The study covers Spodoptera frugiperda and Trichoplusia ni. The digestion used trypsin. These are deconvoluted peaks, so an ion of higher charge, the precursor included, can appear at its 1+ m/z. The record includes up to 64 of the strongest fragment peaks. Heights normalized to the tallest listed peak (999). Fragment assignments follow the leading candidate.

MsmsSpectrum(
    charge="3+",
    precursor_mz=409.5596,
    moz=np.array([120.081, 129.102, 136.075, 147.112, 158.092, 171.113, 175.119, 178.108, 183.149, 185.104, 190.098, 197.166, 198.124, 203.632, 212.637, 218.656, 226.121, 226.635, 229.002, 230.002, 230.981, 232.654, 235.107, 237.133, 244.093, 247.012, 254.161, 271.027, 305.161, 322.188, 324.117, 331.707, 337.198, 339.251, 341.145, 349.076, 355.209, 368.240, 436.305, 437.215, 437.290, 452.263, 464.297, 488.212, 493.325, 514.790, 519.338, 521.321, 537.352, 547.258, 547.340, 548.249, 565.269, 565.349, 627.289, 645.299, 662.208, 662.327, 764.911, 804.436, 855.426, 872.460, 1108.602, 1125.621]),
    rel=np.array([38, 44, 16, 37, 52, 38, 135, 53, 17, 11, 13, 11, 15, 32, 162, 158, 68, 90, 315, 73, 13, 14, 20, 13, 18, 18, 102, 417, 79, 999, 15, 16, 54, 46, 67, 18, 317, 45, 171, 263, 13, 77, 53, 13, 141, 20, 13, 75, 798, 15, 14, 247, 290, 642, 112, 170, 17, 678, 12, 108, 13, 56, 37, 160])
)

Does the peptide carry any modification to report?
Modifications to report: none.

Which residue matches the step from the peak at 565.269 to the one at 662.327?
For a gap of 97.058, the match is proline (P), with residue mass 97.053.

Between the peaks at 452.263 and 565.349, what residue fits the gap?
Taking the difference yields 113.086, in agreement with leucine or isoleucine (L/I), residue mass 113.084.

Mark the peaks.
y1 +R at 175.119, y2 +F at 322.188, y3 +D at 437.215, y4 +Q at 565.269, y5 +P at 662.327, y7 +PI at 872.460, y8++ +R at 514.790, y9 +P at 1125.621, b3 +TPR at 355.209, b3++ at 178.108, b4 +P at 452.263, b4++ at 226.635, b5 +I at 565.349, b6++ +P at 331.707, y1-NH3 at 158.092, y2-NH3 at 305.161, y4-H2O at 547.258, y4-NH3 at 548.249, y5-NH3 at 645.299, y7-NH3 at 855.426, y9-NH3 at 1108.602, b3-H2O at 337.198, b5-H2O at 547.340, a2 at 171.113, a5 at 537.352, internal PQ-CO at 198.124, internal PQ at 226.121, internal QD at 244.093, internal PR at 254.161, internal PQD at 341.145, internal PRPI at 464.297, internal PQDF at 488.212, imm F at 120.081

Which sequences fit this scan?
TPRPIPQDFR
Match probability: 0.99
Close rivals: -